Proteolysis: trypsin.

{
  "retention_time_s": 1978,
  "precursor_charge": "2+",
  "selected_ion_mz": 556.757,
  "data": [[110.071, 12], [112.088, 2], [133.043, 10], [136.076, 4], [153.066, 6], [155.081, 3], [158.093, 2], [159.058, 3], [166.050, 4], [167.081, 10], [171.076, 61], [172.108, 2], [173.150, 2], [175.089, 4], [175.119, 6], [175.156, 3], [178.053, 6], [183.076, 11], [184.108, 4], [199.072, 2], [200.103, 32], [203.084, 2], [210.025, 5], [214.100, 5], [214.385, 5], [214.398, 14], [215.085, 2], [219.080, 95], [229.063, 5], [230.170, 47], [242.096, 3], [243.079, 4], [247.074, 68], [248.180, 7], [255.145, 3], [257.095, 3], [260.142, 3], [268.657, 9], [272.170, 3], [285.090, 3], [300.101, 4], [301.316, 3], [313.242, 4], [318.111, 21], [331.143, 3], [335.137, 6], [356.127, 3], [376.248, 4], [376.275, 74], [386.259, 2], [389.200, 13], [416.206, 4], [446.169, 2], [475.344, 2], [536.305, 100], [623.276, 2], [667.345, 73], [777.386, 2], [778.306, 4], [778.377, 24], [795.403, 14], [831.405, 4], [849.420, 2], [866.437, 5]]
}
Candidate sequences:
1. DMAQMC(cam)K(tmt) - 99%
Mods: carbamidomethylation on C6 and a TMT 6/10/11-plex tag on K7
Calculated monoisotopic mass: 1111.5027 Da
Matched intensity: 69%
Peak assignments:
* 376.275 = y1
* 536.305 = y2
* 667.345 = y3
* 795.403 = y4
* 866.437 = y5
* 247.074 = b2
* 318.111 = b3
* 446.169 = b4
* 778.377 = y4-NH3
* 849.420 = y5-NH3
* 229.063 = b2-H2O
* 300.101 = b3-H2O
* 219.080 = a2
* 172.108 = int. AQ-CO
* 175.089 = int. MA-CO
* 200.103 = int. AQ
* 203.084 = int. MA
* 331.143 = int. MAQ
* 133.043 = immonium C(cam)
* 230.170 = intact tag